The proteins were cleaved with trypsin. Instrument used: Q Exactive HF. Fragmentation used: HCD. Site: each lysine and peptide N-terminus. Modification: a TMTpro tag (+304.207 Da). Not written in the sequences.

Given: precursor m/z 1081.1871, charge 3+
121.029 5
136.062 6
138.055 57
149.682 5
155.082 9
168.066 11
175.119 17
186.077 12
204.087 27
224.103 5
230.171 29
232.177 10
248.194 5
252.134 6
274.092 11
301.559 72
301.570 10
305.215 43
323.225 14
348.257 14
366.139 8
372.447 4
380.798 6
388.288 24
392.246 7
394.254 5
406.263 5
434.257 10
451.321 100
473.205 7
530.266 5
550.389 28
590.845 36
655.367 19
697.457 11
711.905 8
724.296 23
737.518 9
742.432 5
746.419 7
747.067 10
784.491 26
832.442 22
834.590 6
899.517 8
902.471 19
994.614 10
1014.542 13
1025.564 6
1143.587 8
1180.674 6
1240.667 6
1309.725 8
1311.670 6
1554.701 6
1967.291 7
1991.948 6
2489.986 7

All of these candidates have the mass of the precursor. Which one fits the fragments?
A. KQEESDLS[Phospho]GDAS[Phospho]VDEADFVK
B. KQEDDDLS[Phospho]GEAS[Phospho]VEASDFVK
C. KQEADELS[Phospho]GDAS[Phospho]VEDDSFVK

KQEADELS[Phospho]GDAS[Phospho]VEDDSFVK, labeled C. b and y ions with a match: 5 for A, 6 for B and 14 for C.

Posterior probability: 99%
Peaks accounted for:
305.215	whole tag
451.321	y1
550.389	y2
590.845	b5++
655.367	b6++
697.457	y3
711.905	b7++
737.518	b1
746.419	b8-H3PO4++
784.491	y4
832.442	b10-H3PO4++
899.517	y5
994.614	b3
1014.542	y6
1143.587	y7
1180.674	b5
1309.725	b6
1311.670	y9-H3PO4